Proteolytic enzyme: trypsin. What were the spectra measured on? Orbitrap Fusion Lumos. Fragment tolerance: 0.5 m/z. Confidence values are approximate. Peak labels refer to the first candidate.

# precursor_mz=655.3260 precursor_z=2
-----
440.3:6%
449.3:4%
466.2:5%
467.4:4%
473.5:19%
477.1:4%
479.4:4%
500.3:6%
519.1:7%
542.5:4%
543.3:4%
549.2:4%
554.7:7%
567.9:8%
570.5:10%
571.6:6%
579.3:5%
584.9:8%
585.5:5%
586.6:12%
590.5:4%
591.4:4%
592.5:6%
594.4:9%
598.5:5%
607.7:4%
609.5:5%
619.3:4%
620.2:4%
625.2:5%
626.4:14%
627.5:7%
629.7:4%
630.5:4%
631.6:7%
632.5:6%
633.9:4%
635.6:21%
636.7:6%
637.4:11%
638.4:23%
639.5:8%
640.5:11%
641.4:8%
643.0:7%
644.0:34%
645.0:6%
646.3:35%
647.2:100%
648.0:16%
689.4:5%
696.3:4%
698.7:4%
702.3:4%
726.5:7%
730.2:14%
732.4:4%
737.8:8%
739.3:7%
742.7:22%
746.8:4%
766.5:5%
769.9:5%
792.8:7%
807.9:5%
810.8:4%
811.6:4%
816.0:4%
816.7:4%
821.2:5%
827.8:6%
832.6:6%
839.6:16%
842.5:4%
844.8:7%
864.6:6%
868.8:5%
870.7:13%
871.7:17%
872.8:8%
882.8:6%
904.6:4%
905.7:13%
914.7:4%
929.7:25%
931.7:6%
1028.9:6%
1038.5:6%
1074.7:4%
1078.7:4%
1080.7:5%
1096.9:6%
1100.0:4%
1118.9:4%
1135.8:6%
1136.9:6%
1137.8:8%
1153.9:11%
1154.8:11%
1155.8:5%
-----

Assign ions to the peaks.
b5-NH3 at 609.5, b5 at 626.4, b5 13C at 627.5, precursor-H2O++ at 646.3, b7 at 844.8, y7 at 870.7, b8-NH3 at 914.7, b8 at 931.7, y10 at 1153.9

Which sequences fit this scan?
RGPEWFASFGR
Match confidence: 99%
Close rivals: -